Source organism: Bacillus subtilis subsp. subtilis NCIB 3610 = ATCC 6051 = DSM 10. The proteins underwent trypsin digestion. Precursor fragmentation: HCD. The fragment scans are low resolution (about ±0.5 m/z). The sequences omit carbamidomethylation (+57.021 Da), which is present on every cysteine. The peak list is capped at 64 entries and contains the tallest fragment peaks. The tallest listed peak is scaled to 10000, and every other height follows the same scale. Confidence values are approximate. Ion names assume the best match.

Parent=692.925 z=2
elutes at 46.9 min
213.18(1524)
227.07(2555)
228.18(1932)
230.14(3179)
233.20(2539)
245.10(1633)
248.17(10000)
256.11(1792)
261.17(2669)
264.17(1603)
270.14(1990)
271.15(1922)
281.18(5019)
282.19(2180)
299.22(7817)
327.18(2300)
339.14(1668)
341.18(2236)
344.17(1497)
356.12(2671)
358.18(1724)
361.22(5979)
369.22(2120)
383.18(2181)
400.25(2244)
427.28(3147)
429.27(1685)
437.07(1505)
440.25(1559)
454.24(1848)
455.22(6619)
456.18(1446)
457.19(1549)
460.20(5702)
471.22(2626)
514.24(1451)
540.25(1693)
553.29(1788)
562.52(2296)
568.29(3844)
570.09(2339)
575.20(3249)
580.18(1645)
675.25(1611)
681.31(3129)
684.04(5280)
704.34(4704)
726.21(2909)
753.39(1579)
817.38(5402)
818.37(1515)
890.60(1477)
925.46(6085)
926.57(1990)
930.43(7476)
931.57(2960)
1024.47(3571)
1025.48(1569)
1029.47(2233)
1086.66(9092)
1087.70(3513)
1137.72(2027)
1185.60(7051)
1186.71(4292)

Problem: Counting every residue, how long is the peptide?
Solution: Length: 13 residues.

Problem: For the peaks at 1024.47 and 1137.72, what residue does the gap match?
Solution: The residue matching the gap of 113.25 is leucine or isoleucine (L/I), residue mass 113.08.

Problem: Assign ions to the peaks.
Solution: y2 +TK = 248.17, y3 +L = 361.22, y4 +V = 460.20, y5 +D = 575.20, y6 +E = 704.34, y7 +I = 817.38, y8 +L = 930.43, y9 +V = 1029.47, y10 +G = 1086.66, y11 +V = 1185.60, b3 +KAV = 299.22, b4 +G = 356.12, b5 +V = 455.22, b6 +L = 568.29, b7 +I = 681.31, b7²⁺ = 341.18, b9 +ED = 925.46, b10 +V = 1024.47, b11 +L = 1137.72, y3-NH3 = 344.17, b3-H2O = 281.18, b4-NH3 = 339.14, p-H2O²⁺ = 684.04, b5 M+1 = 456.18, y7 M+1 = 818.37, b9 M+1 = 926.57, y8 M+1 = 931.57, b10 M+1 = 1025.48, y10 M+1 = 1087.70, y11 M+1 = 1186.71

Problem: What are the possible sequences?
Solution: {"KAVGVLIEDVLTK": 0.99}

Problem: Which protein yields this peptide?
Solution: Aerobic glycerol-3-phosphate dehydrogenase (glpD, P18158), residues 206 to 218.